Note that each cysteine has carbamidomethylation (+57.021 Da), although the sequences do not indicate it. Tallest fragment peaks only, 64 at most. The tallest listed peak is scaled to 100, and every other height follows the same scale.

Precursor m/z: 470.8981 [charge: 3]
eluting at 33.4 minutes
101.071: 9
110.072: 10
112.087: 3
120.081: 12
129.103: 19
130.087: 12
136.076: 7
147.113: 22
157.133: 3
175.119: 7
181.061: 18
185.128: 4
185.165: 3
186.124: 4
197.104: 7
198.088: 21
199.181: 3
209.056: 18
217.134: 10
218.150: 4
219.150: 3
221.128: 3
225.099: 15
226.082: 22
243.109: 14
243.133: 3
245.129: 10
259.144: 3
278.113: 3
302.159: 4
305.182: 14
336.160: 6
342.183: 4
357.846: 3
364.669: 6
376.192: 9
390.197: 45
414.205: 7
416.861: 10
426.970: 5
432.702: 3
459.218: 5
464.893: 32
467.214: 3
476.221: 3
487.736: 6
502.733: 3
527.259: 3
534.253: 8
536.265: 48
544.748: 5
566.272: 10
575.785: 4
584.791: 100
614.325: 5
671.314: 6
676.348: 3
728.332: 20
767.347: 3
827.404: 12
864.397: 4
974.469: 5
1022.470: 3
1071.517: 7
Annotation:
147.113	y1 +K
218.150	y2 +A
305.182	y3 +S
534.253	y5 +ND
671.314	y6 +H
336.160	y6²⁺
728.332	y7 +G
364.669	y7²⁺
827.404	y8 +V
414.205	y8²⁺
974.469	y9 +F
487.736	y9²⁺
1071.517	y10 +P
536.265	y10²⁺
357.846	y10³⁺
584.791	y11²⁺ +P
390.197	y11³⁺
243.109	b2 +QN
129.103	y1-H2O
130.087	y1-NH3
527.259	y10-H2O²⁺
575.785	y11-H2O²⁺
225.099	b2-H2O
226.082	b2-NH3
566.272	b5-H2O
544.748	b10-H2O²⁺
101.071	a1
464.893	prec-H2O³⁺
217.134	int(PF-CO)
245.129	int(PF)
342.183	int(PPF)
110.072	imm. H
120.081	imm. F
Peptide: QNPPFVGHNDSAK - 0.99
Molecular formula: C61H91N19O20; Precursor mass error: +2.6 ppm; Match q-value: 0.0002; Source protein: Sterol carrier protein 2 (WBGene00105734, A0A2A6CTM0); Position in protein: 292-304; Observed mass: 1409.672 Da; Order not fixed by the main ion series: Q1-N2, N9-D10

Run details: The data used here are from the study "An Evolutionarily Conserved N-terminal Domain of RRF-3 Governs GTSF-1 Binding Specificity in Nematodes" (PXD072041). Species in the dataset: Caenorhabditis briggsae and Pristionchus pacificus. Recorded for this sample: material: whole animals (gravid adults); genotype: wild type; treatment: IgG control (rabbit IgG); time: adult; extract: immunoprecipitation. The enzyme used for digestion was trypsin. Mass spectrometer: Q Exactive Plus. Fragmentation method: HCD.